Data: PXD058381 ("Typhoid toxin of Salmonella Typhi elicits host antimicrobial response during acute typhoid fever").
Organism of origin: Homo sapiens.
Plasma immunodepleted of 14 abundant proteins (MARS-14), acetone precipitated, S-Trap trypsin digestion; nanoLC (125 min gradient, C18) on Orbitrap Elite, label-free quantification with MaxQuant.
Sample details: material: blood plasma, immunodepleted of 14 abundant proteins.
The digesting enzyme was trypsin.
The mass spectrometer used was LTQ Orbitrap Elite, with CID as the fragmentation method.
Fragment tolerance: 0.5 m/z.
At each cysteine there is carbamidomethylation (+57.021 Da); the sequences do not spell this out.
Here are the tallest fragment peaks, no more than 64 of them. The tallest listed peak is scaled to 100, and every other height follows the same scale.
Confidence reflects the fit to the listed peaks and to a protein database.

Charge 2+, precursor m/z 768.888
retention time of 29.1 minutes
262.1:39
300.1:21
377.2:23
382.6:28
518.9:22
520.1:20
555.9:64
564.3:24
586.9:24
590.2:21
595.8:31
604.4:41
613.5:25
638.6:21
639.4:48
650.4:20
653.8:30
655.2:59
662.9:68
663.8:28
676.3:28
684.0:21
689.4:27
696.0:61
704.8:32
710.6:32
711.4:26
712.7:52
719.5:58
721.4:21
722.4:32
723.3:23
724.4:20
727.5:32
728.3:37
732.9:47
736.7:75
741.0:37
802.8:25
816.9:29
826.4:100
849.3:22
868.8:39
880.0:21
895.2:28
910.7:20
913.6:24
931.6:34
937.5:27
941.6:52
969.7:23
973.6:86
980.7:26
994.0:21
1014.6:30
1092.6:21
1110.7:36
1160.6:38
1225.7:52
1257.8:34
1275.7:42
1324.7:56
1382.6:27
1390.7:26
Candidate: VLVDHFGYTKDDK [99%]
Formula: C70H105N17O22; Share of listed intensity explained: 39%; From protein: Apolipoprotein B-100 (APOB, P04114); Protein positions: 733-745; Measured neutral mass: 1535.761 Da; Order taken from the database: G7-Y8, T9-K10
Interpreted peaks: 377.2 is y3 | 826.4 is y7 | 973.6 is y8 | 1110.7 is y9 | 555.9 is y9²⁺ | 1225.7 is y10 | 613.5 is y10²⁺ | 1324.7 is y11 | 662.9 is y11²⁺ | 719.5 is y12²⁺ | 564.3 is b5 | 931.6 is b8 | 1160.6 is b10 | 1275.7 is b11 | 638.6 is b11²⁺ | 1390.7 is b12 | 696.0 is b12²⁺ | 1092.6 is y9-H2O | 913.6 is b8-H2O | 1014.6 is b9-H2O